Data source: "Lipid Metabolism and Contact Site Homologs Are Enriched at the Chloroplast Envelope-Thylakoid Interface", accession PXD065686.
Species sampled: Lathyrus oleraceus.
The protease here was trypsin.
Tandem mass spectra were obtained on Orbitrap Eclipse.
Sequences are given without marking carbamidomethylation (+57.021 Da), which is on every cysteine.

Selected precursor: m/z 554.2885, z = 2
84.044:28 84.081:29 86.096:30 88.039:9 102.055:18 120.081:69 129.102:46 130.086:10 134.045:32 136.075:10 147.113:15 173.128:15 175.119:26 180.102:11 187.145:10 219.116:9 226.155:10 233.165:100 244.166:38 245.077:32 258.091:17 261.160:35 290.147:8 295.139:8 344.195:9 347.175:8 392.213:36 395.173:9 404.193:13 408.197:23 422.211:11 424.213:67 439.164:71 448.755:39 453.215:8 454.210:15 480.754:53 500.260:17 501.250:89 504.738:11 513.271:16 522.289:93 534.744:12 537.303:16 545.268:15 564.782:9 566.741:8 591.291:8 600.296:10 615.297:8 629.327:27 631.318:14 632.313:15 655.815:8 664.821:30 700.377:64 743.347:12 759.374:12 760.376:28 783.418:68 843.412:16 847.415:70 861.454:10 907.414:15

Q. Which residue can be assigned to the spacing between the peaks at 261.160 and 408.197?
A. Measured gap 147.037 versus residue mass 147.035: a match to methionine (M) with oxidation.

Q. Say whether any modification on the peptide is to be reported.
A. Yes. The peptide carries the following: oxidation on M3.

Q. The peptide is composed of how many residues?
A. Length: 9 residues.

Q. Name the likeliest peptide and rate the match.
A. FLM(+15.99)AKPCPK [almost certain, 99%]

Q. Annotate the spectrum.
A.
ion	m/z
Imm-K-NH3	84.081
Imm-L/I	86.096
Imm-F	120.081
y1-H2O	129.102
y1-NH3	130.086
y1	147.113
y2-H2O	226.155
a2	233.165
y2	244.166
int PC	258.091
b2	261.160
b3-CH4SO	344.195
int M(+15.99)AK	347.175
y7-CH4SO(2+)	392.213
y3	404.193
b3	408.197
y7(2+)	424.213
y8-CH4SO(2+)	448.755
y8(2+)	480.754
y4	501.250
precursor-CH4SO(2+)	522.289
y6	700.377
y7-CH4SO	783.418
y7	847.415

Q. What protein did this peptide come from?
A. Chromophore lyase CRL, chloroplastic (KIW84_051812, A0A9D4WL17, Pisum sativum), residues 103 to 111.